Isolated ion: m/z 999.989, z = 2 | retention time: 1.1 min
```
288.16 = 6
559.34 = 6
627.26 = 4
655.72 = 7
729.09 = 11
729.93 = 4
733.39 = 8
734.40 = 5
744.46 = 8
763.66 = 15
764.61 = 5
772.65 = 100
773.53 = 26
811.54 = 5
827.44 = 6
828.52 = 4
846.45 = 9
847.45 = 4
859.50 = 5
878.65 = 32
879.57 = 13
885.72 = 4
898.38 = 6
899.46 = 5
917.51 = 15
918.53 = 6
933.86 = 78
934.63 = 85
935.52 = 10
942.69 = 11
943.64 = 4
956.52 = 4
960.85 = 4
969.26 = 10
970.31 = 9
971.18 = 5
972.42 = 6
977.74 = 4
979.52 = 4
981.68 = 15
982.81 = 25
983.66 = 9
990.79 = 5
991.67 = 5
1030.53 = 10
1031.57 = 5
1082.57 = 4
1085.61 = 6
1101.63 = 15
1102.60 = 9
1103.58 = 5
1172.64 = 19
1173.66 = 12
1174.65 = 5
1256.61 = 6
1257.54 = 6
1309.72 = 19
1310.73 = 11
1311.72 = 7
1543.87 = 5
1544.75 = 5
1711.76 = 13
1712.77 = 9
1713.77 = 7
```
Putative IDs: {"DQPDPHHAALALMQADLR": "99%"}
PTMs: none; Formula: C85H135N27O27S; Theoretical neutral mass: 1997.9741 Da; Matched intensity: 45%; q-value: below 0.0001; Precursor neutral mass: 1997.963 Da
Matched peaks:
288.16 y(2)
733.39 y(6)
846.45 y(7)
917.51 y(8)
1030.53 y(9)
1101.63 y(10)
1172.64 y(11)
1309.72 y(12)
1543.87 y(14)
772.65 y(14)²⁺
878.65 y(16)²⁺
942.69 y(17)²⁺
827.44 b(7)
898.38 b(8)
1082.57 b(10)
1711.76 b(16)
763.66 y(14)-H2O²⁺ or b(14)²⁺
734.40 y(6) isotope
847.45 y(7) isotope
918.53 y(8) isotope
1031.57 y(9) isotope
1102.60 y(10) isotope
1173.66 y(11) isotope
1310.73 y(12) isotope
1544.75 y(14) isotope
1712.77 b(16) isotope

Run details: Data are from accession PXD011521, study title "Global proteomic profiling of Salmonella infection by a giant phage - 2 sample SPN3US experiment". Peptides were generated by digestion with trypsin. The peptides were measured on LTQ Orbitrap Velos. Low-resolution MS/MS; allow 0.5 m/z on fragment masses.